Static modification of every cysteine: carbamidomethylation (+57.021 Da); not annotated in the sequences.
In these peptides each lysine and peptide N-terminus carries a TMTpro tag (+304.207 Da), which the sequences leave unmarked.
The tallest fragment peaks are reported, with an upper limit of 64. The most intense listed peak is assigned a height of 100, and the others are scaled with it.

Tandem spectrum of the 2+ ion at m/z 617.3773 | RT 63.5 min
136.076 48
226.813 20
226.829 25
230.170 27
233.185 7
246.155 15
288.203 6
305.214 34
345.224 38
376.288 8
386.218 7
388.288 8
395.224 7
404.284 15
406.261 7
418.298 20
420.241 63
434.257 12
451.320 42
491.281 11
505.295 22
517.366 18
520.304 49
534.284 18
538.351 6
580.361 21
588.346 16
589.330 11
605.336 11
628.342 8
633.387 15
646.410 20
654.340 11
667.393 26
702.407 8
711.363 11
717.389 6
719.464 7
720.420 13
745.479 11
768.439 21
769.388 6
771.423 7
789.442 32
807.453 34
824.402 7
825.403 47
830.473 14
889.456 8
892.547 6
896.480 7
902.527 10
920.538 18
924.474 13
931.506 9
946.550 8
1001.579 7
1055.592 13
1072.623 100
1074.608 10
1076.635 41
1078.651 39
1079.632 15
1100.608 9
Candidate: VLEVSNLR
Chance of being right: 90%
Mods: only the fixed ones
Bonds covered: 5 of 7
Explained peaks:
- y2, 288.203
- y5, 588.346
- y6, 717.389
- y7, 830.473
- b1, 404.284
- b2, 517.366
- b3, 646.410
- b4, 745.479
- b6, 946.550
- a1, 376.288
- tag ion, 305.214

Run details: For digestion, trypsin was used. The instrument in this experiment was Orbitrap Fusion Lumos.